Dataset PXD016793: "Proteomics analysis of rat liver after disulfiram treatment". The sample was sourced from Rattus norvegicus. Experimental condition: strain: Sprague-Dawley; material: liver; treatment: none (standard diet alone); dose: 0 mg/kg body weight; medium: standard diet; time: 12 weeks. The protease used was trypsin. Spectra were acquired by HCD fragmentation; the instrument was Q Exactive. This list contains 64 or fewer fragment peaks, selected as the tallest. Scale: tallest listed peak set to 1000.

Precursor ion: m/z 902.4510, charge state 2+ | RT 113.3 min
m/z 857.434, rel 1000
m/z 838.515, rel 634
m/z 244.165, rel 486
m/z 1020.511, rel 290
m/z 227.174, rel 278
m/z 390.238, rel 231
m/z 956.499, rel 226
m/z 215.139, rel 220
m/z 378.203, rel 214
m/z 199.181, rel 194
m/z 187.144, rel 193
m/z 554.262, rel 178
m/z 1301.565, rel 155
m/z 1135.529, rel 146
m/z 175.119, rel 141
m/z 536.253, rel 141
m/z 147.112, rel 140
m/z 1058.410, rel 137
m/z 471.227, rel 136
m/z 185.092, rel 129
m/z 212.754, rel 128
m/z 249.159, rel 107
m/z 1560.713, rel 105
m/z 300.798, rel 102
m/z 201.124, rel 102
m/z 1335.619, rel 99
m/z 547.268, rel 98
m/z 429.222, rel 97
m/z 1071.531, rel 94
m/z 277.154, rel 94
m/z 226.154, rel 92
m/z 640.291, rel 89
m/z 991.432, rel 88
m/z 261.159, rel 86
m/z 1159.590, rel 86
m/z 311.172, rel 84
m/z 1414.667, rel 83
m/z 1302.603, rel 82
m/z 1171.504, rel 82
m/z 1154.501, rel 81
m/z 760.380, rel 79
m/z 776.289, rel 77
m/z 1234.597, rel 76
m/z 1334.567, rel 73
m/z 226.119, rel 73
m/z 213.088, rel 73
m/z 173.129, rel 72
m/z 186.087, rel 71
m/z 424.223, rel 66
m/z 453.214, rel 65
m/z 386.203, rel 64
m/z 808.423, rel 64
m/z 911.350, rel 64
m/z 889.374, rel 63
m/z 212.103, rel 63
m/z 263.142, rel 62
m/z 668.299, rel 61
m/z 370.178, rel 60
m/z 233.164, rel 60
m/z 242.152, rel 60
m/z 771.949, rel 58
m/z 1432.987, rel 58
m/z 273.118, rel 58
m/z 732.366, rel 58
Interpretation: ILYLFYEDMKEDPK
How sure: near certain
Mods: none; Error: +4.1 ppm; Explained intensity: 23%; Backbone bonds with an ion: 7 of 13; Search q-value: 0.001; Observed mass: 1802.887 Da; Order not shown by the fragments: E7-D12
Fragment assignments: 147.112 is y1+; 199.181 is a2+; 226.154 is y2-H2O+; 227.174 is b2+; 244.165 is y2+; 390.238 is b3+; 424.223 is int YLF; 991.432 is y8+; 1154.501 is y9+; 1301.565 is y10+; 1414.667 is y11+; 1560.713 is b12+